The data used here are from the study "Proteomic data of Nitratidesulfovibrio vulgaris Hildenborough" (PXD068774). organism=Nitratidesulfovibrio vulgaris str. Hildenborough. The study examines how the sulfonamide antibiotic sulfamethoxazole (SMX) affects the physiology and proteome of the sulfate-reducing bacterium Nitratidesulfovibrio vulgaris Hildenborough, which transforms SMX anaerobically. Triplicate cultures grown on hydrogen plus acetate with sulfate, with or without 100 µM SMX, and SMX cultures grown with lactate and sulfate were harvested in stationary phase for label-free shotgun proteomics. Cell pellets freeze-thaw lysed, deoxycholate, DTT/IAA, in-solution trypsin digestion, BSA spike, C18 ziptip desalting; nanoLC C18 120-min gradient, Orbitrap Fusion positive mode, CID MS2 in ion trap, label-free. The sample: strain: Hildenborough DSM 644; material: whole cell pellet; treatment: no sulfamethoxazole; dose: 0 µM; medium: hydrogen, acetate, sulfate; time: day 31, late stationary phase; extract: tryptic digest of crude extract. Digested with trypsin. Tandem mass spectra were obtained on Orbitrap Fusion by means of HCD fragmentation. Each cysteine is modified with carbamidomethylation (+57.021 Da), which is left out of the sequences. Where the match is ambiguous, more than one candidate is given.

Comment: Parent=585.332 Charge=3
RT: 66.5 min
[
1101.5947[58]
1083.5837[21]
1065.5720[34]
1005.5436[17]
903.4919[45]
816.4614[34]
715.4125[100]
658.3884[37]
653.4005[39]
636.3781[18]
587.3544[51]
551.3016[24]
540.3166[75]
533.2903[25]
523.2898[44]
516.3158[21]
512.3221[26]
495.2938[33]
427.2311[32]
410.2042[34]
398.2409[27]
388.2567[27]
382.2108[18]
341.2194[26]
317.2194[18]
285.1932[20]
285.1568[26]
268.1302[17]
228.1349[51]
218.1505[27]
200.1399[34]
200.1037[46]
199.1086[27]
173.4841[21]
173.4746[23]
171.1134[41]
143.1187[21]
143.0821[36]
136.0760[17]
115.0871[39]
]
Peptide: AAGLNIIPTSTGAAQAVAK
How sure: 99%
Close rivals: none in contention
Molecular formula: C76H132N22O25; Calculated mass: 1752.9734 Da; Explained intensity: 83%; Protein match: Glyceraldehyde-3-phosphate dehydrogenase (gap-1, Q72EL3); Protein positions: 203-221; Measured neutral mass: 1752.974 Da; Residues whose order the peaks leave open: L4-N5, P8-T9, A18-K19
Fragment assignments: 218.1505 (y2 +AK), 317.2194 (y3 +V), 388.2567 (y4 +A), 516.3158 (y5 +Q), 587.3544 (y6 +A), 658.3884 (y7 +A), 715.4125 (y8 +G), 816.4614 (y9 +T), 903.4919 (y10 +S), 1101.5947 (y12 +PT), 551.3016 (y12^2), 143.0821 (b2 +AA), 200.1037 (b3 +G), 427.2311 (b5 +LN), 540.3166 (b6 +I), 653.4005 (b7 +I), 200.1399 (y2-H2O), 1083.5837 (y12-H2O), 410.2042 (b5-NH3), 523.2898 (b6-NH3), 636.3781 (b7-NH3), 115.0871 (a2), 512.3221 (a6), 143.1187 (GL-CO internal), 171.1134 (GL internal), 199.1086 (PT internal), 228.1349 (LN internal), 285.1568 (GLN internal), 341.2194 (LNI internal), 398.2409 (GLNI internal)